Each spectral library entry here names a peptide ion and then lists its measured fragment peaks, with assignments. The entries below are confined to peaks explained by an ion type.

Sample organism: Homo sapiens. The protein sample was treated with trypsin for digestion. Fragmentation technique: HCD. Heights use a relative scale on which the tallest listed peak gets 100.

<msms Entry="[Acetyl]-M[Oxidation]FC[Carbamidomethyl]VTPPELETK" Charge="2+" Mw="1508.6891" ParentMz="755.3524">
<mz>120.0809 147.1119 162.0587 190.0531 201.1230 232.1109 248.1610 260.1046 308.1051 324.1532 337.1206 361.1540 437.2372 490.2859 497.1505 508.2221 566.2795 697.2646 716.3768 813.4367 914.4822 1013.5422 1173.5682 1320.6471</mz>
<intensity>26 3 3 79 5 4 5 6 25 4 15 6 6 4 4 4 4 4 13 100 56 18 5 4</intensity>
<ann>"immonium F" "y1" "a1" "b1" "int(VT)" "int(C[Carbamidomethyl]V-CO)" "y2" "int(C[Carbamidomethyl]V)" "int(FC[Carbamidomethyl])" "int(PPE)" "b2" "int(C[Carbamidomethyl]VT)" "int(PPEL)" "y4" "b3" "int(FC[Carbamidomethyl]VT)" "int(PPELE)" "b5" "y6" "y7" "y8" "y9" "y10" "y11"</ann>
</msms>
Confidence: 99%

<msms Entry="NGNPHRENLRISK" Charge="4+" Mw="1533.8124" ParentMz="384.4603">
<mz>129.1013 130.0854 144.0761 147.1123 155.0445 172.0718 313.1827 313.4359 339.2044 380.2039 417.2411 455.2575 455.5925 474.2635 474.5989 508.3014 576.8317 616.8477 625.3567</mz>
<intensity>6 5 4 4 12 11 6 5 13 8 100 4 5 7 7 11 31 8 33</intensity>
<ann>"y1-H2O" "y1-NH3" "a2" "y1" "b2-NH3" "b2" "y10 4+" "y10 4+ 13C" "y8 3+" "p-NH3 4+" "y10 3+" "y11 3+" "y11 3+ 13C" "y12 3+" "y12 3+ 13C" "y8 2+" "y9 2+" "y10-NH3 2+" "y10 2+"</ann>
</msms>
Confidence: 99%

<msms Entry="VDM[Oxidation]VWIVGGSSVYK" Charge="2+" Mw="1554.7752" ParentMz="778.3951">
<mz>129.1026 130.0866 136.0760 147.1131 159.0920 215.1029 219.1165 247.1114 263.0700 272.1760 286.1552 292.1657 298.1398 300.1708 310.1762 344.1278 362.1384 399.2393 409.2448 433.1906 433.2116 461.2069 496.2768 548.2181 583.2878 583.3095 619.2917 640.3310 647.2869 696.3725 697.3523 760.3708 796.4210 909.5056 1095.5853 1194.6544</mz>
<intensity>12 6 12 13 11 8 17 9 31 6 7 4 8 5 29 6 100 6 7 10 14 17 8 15 9 5 11 14 17 8 66 8 76 57 60 13</intensity>
<ann>"y1-H2O" "y1-NH3" "immonium Y" "y1" "immonium W" "b2" "int(M[Oxidation]V-CO)" "int(M[Oxidation]V)" "int(DM[Oxidation])" "int(WI-CO)" "int(VW)" "y2-H2O" "b3-CH4SO" "int(WI)" "y2" "b3-H2O" "b3" "int(VWI)" "y3" "int(M[Oxidation]VW)" "a4" "b4" "y4" "int(DM[Oxidation]VW)" "b5-CH4SO" "y5" "a5" "y6" "b5" "b6-CH4SO" "y7" "b6" "y8" "y9" "y10" "y11"</ann>
</msms>
Confidence: 99%

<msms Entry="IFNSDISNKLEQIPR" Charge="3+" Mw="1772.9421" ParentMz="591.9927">
<mz>120.0821 175.1207 201.1252 202.0842 233.1669 255.1474 261.1621 262.1212 272.1741 317.1125 375.2071 385.2595 443.2670 464.1817 499.2956 513.3199 542.8124 577.2693 599.3568 642.3627 656.8698 691.3842 691.8748 700.3867 748.4030 748.8972 755.4501 757.4085 821.9399 822.4322 830.9437 883.5391 997.5945 1001.5049 1067.5961 1084.6208</mz>
<intensity>40 4 4 14 74 5 21 6 27 13 2 10 2 6 2 16 16 2 25 25 15 2 4 36 5 22 27 100 2 14 57 8 10 2 4 27</intensity>
<ann>"immonium F" "y1" "int(IS)" "int(NS)" "a2" "y2-NH3" "b2" "int(FN)" "y2" "int(NSD)" "b3" "y3" "int(ISNK)" "int(FNSD)" "y8 2+" "y4" "y9 2+" "b5" "y10 2+" "y5" "y11 2+" "y12-H2O 2+" "y12-NH3 2+" "y12 2+" "y13-H2O 2+" "y13-NH3 2+" "y6" "y13 2+" "y14-H2O 2+" "y14-NH3 2+" "y14 2+" "y7" "y8" "b9-H2O" "y9-NH3" "y9"</ann>
</msms>
Confidence: 99%

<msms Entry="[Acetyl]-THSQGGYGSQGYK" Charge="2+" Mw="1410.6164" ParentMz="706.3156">
<mz>110.0712 129.1021 130.0863 136.0756 147.1127 225.0982 253.1289 263.1138 281.1243 310.1757 350.1458 367.1978 368.1534 495.2561 496.2106 542.7260 582.2934 592.2474 625.7812 634.7864 639.3092 697.3099 802.3698 859.3904 916.4159 1027.4437 1044.4705 1084.4366 1113.4982 1114.4835 1131.5050 1248.4990</mz>
<intensity>13 11 6 13 12 5 10 39 12 9 14 19 4 5 3 2 5 3 10 31 12 58 5 10 34 15 19 5 7 5 100 2</intensity>
<ann>"immonium H" "y1-H2O" "y1-NH3" "immonium Y" "y1" "int(HS)" "a2" "b2-H2O" "b2" "y2" "b3-H2O" "y3" "b3" "y4" "b4" "b11-H2O 2+" "y5" "b6-H2O" "y12-H2O 2+" "y12 2+" "y6" "p-H2O 2+" "y7" "y8" "y9" "y10-NH3" "y10" "b11-H2O" "y11-H2O" "y11-NH3" "y11" "b12-NH3"</ann>
</msms>
Confidence: 99%